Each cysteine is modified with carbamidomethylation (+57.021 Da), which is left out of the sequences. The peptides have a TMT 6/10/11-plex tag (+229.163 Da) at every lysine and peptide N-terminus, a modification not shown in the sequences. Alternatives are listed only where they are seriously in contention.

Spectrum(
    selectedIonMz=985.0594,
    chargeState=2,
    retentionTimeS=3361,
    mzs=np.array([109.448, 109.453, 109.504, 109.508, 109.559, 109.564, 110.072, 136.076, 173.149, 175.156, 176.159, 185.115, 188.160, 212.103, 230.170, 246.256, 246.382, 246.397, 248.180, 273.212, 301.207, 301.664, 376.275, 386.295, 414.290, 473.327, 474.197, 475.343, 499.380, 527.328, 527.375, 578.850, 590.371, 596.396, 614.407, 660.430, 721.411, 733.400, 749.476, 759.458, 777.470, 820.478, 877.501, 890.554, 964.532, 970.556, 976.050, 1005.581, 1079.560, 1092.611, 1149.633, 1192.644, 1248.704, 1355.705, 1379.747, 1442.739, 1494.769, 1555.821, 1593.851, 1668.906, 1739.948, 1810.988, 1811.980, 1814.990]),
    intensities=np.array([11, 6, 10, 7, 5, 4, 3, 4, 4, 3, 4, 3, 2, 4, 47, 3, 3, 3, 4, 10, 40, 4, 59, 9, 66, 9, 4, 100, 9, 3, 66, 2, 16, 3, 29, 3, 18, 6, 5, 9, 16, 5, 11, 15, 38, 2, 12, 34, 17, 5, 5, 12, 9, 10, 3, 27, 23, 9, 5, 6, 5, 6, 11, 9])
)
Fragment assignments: {"y1 +K": 376.275, "y2 +V": 475.343, "y3 +D": 590.371, "y4 +M": 721.411, "y5 +V": 820.478, "y6 +G": 877.501, "y7 +S": 964.532, "y8 +D": 1079.560, "y9 +L": 1192.644, "y10 +Y": 1355.705, "y11 +S": 1442.739, "y12 +I": 1555.821, "y13 +L": 1668.906, "b1 +A": 301.207, "b2 +L": 414.290, "b3 +I": 527.375, "b4 +S": 614.407, "b5 +Y": 777.470, "b6 +L": 890.554, "b7 +D": 1005.581, "b8 +S": 1092.611, "b9 +G": 1149.633, "b10 +V": 1248.704, "b11 +M": 1379.747, "b12 +D": 1494.769, "b13 +V": 1593.851, "b4-H2O": 596.396, "b5-H2O": 759.458, "a1": 273.212, "a2": 386.295, "a3": 499.380, "a5": 749.476, "parent-H2O++": 976.050, "imm(Y)": 136.076, "tag ion": 230.170}
ID: ALISYLDSGVMDVK - near certain, 99%
Molecular formula: C83[13C]8H151N17[15N]2O26S | Theoretical neutral mass: 1968.1007 Da | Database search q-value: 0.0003 | From protein: Uncharacterized protein (DQK91_06830, A0A6P1ZIR7) | Location: 65-78 | Order taken from the database: none

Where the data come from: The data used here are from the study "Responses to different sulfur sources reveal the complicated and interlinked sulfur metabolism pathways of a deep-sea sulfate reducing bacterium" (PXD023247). Sample: Oceanidesulfovibrio marinus. The sample: run type: fraction series; strain: CS1; material: cells. The proteins underwent trypsin digestion. Spectra were acquired by HCD fragmentation; the instrument was Q Exactive Plus.